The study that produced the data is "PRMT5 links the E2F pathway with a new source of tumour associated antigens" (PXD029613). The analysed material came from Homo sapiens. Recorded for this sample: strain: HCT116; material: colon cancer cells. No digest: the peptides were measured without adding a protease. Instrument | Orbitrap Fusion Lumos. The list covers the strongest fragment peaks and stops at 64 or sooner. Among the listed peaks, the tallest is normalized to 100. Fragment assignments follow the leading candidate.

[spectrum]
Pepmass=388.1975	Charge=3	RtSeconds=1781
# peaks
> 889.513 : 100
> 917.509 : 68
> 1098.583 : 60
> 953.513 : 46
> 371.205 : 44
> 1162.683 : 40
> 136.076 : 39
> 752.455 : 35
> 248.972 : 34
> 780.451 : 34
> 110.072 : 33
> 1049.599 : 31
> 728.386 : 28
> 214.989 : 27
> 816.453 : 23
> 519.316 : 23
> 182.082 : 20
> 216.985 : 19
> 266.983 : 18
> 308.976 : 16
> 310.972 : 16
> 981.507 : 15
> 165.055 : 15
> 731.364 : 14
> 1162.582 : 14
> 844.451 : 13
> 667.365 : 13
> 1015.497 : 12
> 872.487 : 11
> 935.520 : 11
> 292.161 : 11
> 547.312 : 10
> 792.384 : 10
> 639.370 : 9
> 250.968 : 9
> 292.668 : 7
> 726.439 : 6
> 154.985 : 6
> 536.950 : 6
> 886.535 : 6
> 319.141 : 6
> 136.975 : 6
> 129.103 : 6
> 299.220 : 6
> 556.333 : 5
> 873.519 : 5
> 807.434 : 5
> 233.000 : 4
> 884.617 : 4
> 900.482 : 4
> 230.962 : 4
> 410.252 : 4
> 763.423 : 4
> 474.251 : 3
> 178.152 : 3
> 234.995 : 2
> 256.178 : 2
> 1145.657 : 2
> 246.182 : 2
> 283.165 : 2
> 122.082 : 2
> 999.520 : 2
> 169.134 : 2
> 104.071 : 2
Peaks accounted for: 110.072: imm. H, 136.076: imm. Y, 182.082: y1, 256.178: b2, 292.668: b5^2, 319.141: y2, 371.205: b3, 667.365: b6-CH4SO, 728.386: y6-CH4SO, 731.364: b6, 780.451: b7-CH4SO, 792.384: y6, 816.453: a7, 844.451: b7, 917.509: b8-CH4SO, 953.513: a8, 981.507: b8, 1162.582: precursor
Peptide call: RVDGRM(ox)LHY (very strong)
PTMs: oxidation on M6
Theoretical neutral mass: 1161.5713 Da
Share of listed intensity explained: 41%
Cleavages seen: 6 of 8
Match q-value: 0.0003
Protein's organism: Homo sapiens
Observed mass: 1161.571 Da
Order taken from the database: R1-V2, G4-R5